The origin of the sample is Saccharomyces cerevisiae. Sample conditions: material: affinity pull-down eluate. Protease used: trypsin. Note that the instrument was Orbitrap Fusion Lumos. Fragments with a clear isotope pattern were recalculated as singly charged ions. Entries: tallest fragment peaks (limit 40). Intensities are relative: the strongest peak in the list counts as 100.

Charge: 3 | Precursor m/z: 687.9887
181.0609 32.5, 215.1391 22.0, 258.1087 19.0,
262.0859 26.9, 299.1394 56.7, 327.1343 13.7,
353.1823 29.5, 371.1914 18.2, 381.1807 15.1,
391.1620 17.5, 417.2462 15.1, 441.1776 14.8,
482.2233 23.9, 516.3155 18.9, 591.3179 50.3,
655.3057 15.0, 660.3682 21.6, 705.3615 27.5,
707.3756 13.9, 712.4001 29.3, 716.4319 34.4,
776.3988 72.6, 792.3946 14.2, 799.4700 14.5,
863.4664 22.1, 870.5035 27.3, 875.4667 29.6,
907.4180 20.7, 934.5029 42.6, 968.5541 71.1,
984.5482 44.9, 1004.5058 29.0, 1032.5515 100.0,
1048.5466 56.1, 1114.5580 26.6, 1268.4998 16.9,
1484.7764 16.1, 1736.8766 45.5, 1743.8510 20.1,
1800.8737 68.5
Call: NM[+15.9949]GGDSAIMHPSQM[+15.9949]VISVR (confidence 90%)
Modifications: oxidation on M2 and oxidation on M14 | Error: +0.1 ppm | Explained intensity: 29% | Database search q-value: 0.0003 | Protein match: Clathrin heavy chain (CHC1, P22137) | Position in protein: 64-82 | Stretches of unproven order: N1-M2, G4-S6, I8-H10, P11-R19
Peak assignments: 1032.5515 y9, 707.3756 y12++, 1484.7764 y13, 1743.8510 y16, 1800.8737 y17, 262.0859 b2, 968.5541 y9-CH4SO, 1736.8766 y17-CH4SO